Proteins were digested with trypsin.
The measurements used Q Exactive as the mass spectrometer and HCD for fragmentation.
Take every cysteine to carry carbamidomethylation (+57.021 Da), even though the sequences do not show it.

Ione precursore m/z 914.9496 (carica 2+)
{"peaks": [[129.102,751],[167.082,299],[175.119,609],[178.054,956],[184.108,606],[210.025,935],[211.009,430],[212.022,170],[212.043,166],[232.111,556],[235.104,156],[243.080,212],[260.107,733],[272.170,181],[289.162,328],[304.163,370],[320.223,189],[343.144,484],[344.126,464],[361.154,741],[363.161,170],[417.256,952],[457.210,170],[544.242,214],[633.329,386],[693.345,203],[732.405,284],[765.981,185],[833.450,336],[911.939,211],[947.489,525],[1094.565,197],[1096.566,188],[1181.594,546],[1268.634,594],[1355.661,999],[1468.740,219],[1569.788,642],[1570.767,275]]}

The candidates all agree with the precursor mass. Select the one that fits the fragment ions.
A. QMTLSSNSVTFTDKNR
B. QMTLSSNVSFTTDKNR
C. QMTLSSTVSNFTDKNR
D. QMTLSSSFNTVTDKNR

(D)
Matching the b and y ions to the spectrum gives 11 for A, 11 for B, 11 for C and 15 for D.

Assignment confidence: 99%
Annotation: [(175.119, "y1"), (289.162, "y2"), (417.256, "y3"), (633.329, "y5"), (732.405, "y6"), (833.450, "y7"), (947.489, "y8"), (1094.565, "y9"), (1181.594, "y10"), (1268.634, "y11"), (1355.661, "y12"), (1468.740, "y13"), (1569.788, "y14"), (260.107, "b2"), (361.154, "b3"), (243.080, "b2-NH3"), (343.144, "b3-H2O"), (344.126, "b3-NH3"), (457.210, "b4-NH3"), (544.242, "b5-NH3"), (232.111, "a2")]